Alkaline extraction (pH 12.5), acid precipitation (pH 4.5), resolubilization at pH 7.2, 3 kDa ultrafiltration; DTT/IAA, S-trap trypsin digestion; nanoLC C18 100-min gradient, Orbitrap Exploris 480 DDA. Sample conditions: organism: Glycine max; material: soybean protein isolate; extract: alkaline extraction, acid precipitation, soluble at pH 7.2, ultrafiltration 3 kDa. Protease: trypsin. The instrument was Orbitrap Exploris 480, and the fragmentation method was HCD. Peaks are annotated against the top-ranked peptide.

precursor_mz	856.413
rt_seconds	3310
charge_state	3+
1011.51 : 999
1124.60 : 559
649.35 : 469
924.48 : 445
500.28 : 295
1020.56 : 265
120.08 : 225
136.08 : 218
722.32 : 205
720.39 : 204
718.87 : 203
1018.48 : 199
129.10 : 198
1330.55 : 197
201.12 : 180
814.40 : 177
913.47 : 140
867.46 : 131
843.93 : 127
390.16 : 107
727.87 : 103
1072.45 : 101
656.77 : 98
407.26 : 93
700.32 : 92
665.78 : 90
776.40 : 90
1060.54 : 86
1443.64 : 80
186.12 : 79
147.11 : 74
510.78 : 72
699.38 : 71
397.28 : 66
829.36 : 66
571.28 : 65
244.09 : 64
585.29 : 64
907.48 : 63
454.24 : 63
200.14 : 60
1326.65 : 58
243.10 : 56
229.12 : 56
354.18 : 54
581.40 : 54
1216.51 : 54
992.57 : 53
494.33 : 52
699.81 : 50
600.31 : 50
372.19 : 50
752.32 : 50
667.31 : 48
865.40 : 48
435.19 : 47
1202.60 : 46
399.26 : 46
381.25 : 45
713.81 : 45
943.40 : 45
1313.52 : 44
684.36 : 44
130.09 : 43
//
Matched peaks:
ion	m/z
imm. F	120.08
y1-H2O	129.10
y1-NH3	130.09
y1	147.11
b2	186.12
int LS	201.12
int P[Oxidation]E	243.10
int EN	244.09
int GSNI	372.19
int P[Oxidation]EF	390.16
y3	407.26
b5	571.28
y5	649.35
b12-H2O^2	656.77
b12^2	665.78
b13-NH3^2	713.81
y6	720.39
b13^2	722.32
b7	829.36
y7	867.46
y8	924.48
b8	943.40
y9	1011.51
b9	1072.45
y10	1124.60
b11	1216.51
b12-NH3	1313.52
b12	1330.55
b13	1443.64
Best match: GKQQEEENEGSNILSGFAP[Oxidation]EFLK
How sure: 0.75
Observed mass: 2566.217 Da